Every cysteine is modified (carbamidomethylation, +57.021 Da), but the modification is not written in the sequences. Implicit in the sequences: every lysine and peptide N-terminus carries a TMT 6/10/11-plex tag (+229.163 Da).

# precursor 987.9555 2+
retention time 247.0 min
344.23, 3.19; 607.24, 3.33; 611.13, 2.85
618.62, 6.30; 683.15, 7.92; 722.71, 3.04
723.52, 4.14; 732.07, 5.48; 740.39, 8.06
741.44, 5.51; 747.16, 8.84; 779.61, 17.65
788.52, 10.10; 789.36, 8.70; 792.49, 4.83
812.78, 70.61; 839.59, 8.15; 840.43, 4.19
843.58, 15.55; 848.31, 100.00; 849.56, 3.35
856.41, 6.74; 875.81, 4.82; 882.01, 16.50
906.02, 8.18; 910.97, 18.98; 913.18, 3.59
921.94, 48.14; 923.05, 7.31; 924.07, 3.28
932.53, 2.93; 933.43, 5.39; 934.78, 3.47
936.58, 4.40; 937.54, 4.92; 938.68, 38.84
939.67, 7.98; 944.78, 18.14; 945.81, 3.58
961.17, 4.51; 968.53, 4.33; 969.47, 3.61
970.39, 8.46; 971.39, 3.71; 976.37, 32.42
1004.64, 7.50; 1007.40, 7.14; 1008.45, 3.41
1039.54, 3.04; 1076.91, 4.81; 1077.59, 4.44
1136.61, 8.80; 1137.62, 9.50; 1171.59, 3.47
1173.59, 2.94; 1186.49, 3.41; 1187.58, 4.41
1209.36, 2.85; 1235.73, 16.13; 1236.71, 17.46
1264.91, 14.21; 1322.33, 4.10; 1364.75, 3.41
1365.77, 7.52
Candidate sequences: {"NPANYFAEVEQMAFD": "highly likely"}
Formula: C86[13C]4H128N19[15N]O28S
Monoisotopic mass: 1973.9032 Da
Error: -3.4 ppm
Bonds covered: 7 of 14
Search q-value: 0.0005
Protein: Catalase (Cat, P04762)
Residues: 321-335
Order not fixed by the main ion series: P2-Y5, Q11-D15
Fragment annotation: 1235.73 b9, 1136.61 b8, 839.59 y7, 740.39 y6, 936.58 b6, 968.53 y8, 840.43 y7 13C, 1364.75 b10, 1186.49 y10, 344.23 b1, 1039.54 y9

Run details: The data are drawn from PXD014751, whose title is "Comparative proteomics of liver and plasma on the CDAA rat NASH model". The origin of the sample is Rattus norvegicus. Sample conditions: strain: Han Wistar (RjHan:WI); time: 12 weeks on diet; diet: CDAA and CSAA animals mixed in one TMT plex. Protease used: trypsin. Measured on Orbitrap Fusion Lumos (CID). Low-resolution MS/MS; allow 0.5 m/z on fragment masses.